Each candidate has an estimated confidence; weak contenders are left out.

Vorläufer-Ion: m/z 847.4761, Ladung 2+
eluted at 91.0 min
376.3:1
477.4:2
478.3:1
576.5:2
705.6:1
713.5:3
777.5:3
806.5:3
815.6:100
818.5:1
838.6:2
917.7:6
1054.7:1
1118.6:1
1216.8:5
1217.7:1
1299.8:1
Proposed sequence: [TMT6plex]-TM[Oxidation]PSDVLEVTK[TMT6plex]
Certainty: near certain
Lower-ranked matches: n/a
Modifications: a TMT 6/10/11-plex tag on the N-terminus, oxidation on M2 and a TMT 6/10/11-plex tag on K11
Precursor error: +0.2 ppm
Bond coverage: 6 of 10
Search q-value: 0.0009
Cleavage: one end was not made by the enzyme
Order not shown by the fragments: T1-M2, P3-D5, V6-L7
Interpreted peaks:
y1: 376.3
y2: 477.4
y3: 576.5
y4: 705.6
b5: 777.5
y6: 917.7
b8: 1118.6
y9: 1216.8
b9: 1217.7

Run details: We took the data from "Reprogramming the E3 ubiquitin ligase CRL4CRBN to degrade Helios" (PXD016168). The sample was prepared from Homo sapiens. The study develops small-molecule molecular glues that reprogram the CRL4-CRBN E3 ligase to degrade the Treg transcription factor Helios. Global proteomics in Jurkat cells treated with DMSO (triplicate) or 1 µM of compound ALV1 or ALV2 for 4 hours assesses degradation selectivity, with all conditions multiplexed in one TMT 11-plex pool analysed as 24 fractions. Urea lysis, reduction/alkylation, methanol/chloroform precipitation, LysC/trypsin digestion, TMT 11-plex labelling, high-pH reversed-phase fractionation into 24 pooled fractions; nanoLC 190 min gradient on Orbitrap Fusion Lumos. Sample conditions: run type: fraction series; strain: Jurkat; material: cells; health: T-cell acute lymphoblastic leukemia cell line; time: 4 hours; tmt channels: vehicle (DMSO) x3, ALV1 1 µM, ALV2 1 µM; fraction: 22. Proteolysis: trypsin. Instrument and fragmentation method: Orbitrap Fusion Lumos, CID. The fragment scans are low resolution (about ±0.5 m/z).